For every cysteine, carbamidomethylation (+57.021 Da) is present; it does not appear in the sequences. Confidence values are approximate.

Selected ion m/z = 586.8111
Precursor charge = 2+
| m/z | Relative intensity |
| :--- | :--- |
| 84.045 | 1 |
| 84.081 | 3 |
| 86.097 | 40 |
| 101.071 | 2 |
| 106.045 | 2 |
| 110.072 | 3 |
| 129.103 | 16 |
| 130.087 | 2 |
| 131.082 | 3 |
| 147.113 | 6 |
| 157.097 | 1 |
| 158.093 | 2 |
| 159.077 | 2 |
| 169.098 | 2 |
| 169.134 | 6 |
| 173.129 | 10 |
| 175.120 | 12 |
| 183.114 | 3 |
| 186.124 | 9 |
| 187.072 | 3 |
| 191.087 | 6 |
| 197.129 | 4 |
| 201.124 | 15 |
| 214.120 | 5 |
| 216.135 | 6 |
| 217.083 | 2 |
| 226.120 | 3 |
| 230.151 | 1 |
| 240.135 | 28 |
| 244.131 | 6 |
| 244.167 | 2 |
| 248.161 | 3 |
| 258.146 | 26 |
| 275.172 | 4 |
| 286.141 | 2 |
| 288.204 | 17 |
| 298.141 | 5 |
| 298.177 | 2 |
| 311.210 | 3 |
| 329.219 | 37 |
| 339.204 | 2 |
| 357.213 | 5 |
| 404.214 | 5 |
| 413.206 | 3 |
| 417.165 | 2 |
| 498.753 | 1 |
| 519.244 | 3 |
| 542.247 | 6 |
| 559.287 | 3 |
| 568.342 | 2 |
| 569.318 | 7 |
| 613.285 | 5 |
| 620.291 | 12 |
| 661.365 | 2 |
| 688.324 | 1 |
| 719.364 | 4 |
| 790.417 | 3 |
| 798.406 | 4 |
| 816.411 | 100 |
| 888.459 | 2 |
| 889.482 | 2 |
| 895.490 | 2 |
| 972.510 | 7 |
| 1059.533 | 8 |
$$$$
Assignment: ISGVPVTDEAGK
Confidence in the match: 0.99
PTMs: none
Formula: C50H85N13O19
Theoretical neutral mass: 1171.6085 Da
Precursor error: -0.7 ppm
Cleavages seen: 10 of 11
Protein match: Inosine-5'-monophosphate dehydrogenase (guaB2, A0ABY3Z4R1)
Protein positions: 126-137
Residues the ladder does not order: A10-G11
What each peak is:
84.045 immonium E-18
84.081 immonium K-17
86.097 immonium L/I
129.103 y1-18
130.087 y1-17
147.113 y1
157.097 int(GV)
169.134 int(VP-28)
173.129 a2
183.114 b2-18
186.124 y2-18
197.129 int(VP)
201.124 b2
217.083 int(TD)
226.120 int(SGV-18)
230.151 a3
240.135 b3-18
244.131 int(SGV)
258.146 b3
275.172 y3
298.177 int(PVT)
329.219 a4
339.204 b4-18
357.213 b4
404.214 y4
413.206 int(PVTD)
417.165 int(TDEA)
519.244 y5
542.247 int(PVTDE)
613.285 int(PVTDEA)
620.291 y6
719.364 y7
798.406 y8-18
816.411 y8
972.510 y10
1059.533 y11

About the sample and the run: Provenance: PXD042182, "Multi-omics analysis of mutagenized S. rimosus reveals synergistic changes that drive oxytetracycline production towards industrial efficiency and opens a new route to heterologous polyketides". Biological source: Streptomyces rimosus subsp. rimosus. The sample: material: cells. Proteolysis: trypsin. The mass spectrometer was Q Exactive HF. Note that fragments of known charge are reported as if singly charged.